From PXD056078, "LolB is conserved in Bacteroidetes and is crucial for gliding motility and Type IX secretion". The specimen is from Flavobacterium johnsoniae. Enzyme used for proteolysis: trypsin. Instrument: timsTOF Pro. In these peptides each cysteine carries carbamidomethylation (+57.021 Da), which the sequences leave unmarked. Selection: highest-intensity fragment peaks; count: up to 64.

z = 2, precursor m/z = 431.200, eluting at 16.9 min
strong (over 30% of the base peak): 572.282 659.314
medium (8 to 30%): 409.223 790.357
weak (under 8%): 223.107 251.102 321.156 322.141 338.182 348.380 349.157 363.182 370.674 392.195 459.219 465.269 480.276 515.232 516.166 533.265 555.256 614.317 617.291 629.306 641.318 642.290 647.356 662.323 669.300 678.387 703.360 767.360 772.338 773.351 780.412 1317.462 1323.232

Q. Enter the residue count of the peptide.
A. 7 residues.

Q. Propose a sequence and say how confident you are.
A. AMSYAYR (prob. 0.99)

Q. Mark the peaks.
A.
- y2, 338.182
- y3, 409.223
- y4, 572.282
- y5, 659.314
- y6, 790.357
- y2-NH3, 321.156
- y3-NH3, 392.195
- y4-NH3, 555.256
- y5-NH3, 642.290
- y6-H2O, 772.338
- SY-CO internal, 223.107
- SY internal, 251.102
- SYA internal, 322.141

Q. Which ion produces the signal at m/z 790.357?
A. At m/z 790.357 the ion is y6, which denotes the last 6 residues (MSYAYR), charge 1+.

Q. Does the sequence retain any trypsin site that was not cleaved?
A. None.